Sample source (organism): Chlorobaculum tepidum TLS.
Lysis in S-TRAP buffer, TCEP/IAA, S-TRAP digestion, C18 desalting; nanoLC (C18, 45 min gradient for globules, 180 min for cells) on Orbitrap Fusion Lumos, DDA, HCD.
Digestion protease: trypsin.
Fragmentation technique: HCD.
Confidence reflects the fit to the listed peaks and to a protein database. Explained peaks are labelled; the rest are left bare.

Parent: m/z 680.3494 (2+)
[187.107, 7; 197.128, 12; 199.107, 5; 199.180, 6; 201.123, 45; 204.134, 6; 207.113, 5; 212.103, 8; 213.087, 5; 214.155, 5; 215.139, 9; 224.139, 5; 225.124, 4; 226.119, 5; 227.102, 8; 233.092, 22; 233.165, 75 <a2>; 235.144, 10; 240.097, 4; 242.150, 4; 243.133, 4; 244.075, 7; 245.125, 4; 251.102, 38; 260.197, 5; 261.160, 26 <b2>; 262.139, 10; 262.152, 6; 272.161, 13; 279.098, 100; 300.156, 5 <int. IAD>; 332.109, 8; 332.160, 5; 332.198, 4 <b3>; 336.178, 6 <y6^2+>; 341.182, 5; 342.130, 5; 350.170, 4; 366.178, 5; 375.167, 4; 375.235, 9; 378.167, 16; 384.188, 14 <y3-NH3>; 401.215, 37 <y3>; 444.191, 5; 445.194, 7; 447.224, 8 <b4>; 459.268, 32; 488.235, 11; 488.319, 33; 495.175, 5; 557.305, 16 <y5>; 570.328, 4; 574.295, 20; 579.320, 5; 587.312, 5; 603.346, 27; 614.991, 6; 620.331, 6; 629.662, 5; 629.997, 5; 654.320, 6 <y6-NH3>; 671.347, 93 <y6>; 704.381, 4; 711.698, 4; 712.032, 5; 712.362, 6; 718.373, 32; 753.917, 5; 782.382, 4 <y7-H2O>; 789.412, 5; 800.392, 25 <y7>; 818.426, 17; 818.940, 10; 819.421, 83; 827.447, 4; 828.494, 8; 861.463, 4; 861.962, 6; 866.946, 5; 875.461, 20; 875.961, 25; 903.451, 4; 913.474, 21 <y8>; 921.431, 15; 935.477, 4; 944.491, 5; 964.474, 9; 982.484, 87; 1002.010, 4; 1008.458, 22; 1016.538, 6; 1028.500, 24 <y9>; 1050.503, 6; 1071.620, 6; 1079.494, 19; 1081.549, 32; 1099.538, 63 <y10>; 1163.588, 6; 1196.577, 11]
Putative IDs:
1) FIADLENGVPER | 99%
Error: +0.9 ppm; Bonds covered: 7 of 11; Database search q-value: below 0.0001; From protein: BchE/P-methylase family protein (CT1903, Q8KB86); Observed mass: 1358.684 Da; Residues whose order the peaks leave open: F1-I2, G8-V9, P10-R12
Likely co-fragmented peptide: YDVYTDDLISR (2+, m/z 680.33): y2 262.15, b2 279.10, y3 375.24, b3 378.17, y4 488.32, y5 603.35, y6 718.37, y7 819.42, y8 982.48, y9 1081.55, y10 1196.58